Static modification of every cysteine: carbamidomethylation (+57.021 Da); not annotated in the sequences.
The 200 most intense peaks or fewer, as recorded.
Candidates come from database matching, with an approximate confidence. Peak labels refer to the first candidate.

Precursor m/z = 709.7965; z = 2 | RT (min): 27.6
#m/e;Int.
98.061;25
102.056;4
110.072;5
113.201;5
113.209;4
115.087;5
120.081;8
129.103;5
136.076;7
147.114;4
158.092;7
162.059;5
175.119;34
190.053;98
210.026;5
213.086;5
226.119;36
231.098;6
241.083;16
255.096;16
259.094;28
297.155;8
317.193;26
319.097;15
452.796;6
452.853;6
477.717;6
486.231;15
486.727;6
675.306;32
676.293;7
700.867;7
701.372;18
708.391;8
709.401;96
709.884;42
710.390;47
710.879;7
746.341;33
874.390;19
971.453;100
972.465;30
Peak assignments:
mz,ion
175.119,y(1) +R
317.193,y(3) +AA
675.306,y(7)
746.341,y(8) +A
971.453,y(10) +PQ
486.231,y(10)^2
190.053,b(1) +(+42.01)-M(+15.99)
319.097,b(2) +E
158.092,y(1)-NH3
477.717,y(10)-NH3^2
255.096,b(2)-CH4SO
162.059,a(1)
226.119,internal PQ
231.098,internal EE-CO
241.083,internal EE-H2O
259.094,internal EE
297.155,internal PQA
102.056,imm E
972.465,y(10) 13C
Best candidate: (+42.01)-M(+15.99)EEPQAGGEDAAR
Posterior probability: 0.99
Next best: none
Mods: acetylation on the N-terminus and oxidation on M1 | Elemental formula: C55H87N17O25S | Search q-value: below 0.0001 | Order not fixed by the main ion series: P4-Q5, G7-D10

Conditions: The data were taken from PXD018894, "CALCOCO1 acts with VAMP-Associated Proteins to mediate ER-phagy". Sample source (organism): Homo sapiens. The study asks which proteins interact with the autophagy receptor CALCOCO1 and how it mediates ER-phagy. EGFP-CALCOCO1 was immunoprecipitated from stably expressing HEK293 cells and bound proteins were identified by mass spectrometry, filtered against a GFP control pull-down. Sample details: strain: Flp-In T-REx HEK293; material: cell lysate; genotype: stable expression of EGFP-CALCOCO1; treatment: bait: EGFP-CALCOCO1; extract: GFP immunoprecipitate. Proteins were subjected to digestion with trypsin. How were the spectra acquired? On Q Exactive, using HCD.